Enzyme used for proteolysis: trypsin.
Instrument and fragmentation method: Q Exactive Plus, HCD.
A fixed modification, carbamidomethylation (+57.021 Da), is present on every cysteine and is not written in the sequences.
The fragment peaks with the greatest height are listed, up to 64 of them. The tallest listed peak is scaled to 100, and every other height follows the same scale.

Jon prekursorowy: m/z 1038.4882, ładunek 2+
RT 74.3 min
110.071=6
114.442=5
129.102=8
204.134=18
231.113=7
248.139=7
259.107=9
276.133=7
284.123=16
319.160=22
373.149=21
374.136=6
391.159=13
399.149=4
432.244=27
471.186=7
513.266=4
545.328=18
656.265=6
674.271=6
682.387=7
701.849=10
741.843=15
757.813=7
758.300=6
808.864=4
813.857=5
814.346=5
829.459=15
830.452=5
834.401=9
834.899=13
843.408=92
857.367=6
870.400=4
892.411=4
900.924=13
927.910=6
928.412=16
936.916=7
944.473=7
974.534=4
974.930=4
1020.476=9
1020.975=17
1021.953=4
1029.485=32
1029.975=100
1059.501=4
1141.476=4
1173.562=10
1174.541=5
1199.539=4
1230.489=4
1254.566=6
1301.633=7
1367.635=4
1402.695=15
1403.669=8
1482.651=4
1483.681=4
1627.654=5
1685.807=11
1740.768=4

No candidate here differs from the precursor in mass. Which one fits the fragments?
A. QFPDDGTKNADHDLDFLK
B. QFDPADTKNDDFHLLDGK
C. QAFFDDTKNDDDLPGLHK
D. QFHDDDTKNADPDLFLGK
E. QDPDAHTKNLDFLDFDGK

B, namely QFDPADTKNDDFHLLDGK. Series b and y, matched ions: 2 for A, 19 for B, 0 for C, 4 for D and 3 for E.

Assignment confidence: secure
Marked peaks:
110.071,imm(H)
129.102,y1-H2O
204.134,y2
248.139,a2
259.107,b2-NH3
276.133,b2
284.123,internal-DPA
319.160,y3
373.149,b3-H2O
374.136,b3-NH3
391.159,b3
399.149,internal-DPAD
432.244,y4
471.186,b4-NH3
513.266,internal-PADTK
545.328,y5
656.265,b6-H2O
674.271,b6
682.387,y6
701.849,y12 2+
757.813,b13-NH3 2+
758.300,b7-NH3
813.857,b14-H2O 2+
814.346,b14-NH3 2+
829.459,y7
834.401,y15-H2O 2+
834.899,y15-NH3 2+
843.408,y15 2+
870.400,b15-H2O 2+
892.411,y16-NH3 2+
900.924,y16 2+
927.910,b16-H2O 2+
928.412,b16-NH3 2+
936.916,b16 2+
944.473,y8
1029.485,precursor-H2O 2+
1029.975,precursor-NH3 2+
1059.501,y9
1173.562,y10
1230.489,b11-NH3
1301.633,y11
1402.695,y12
1685.807,y15
1740.768,b15-NH3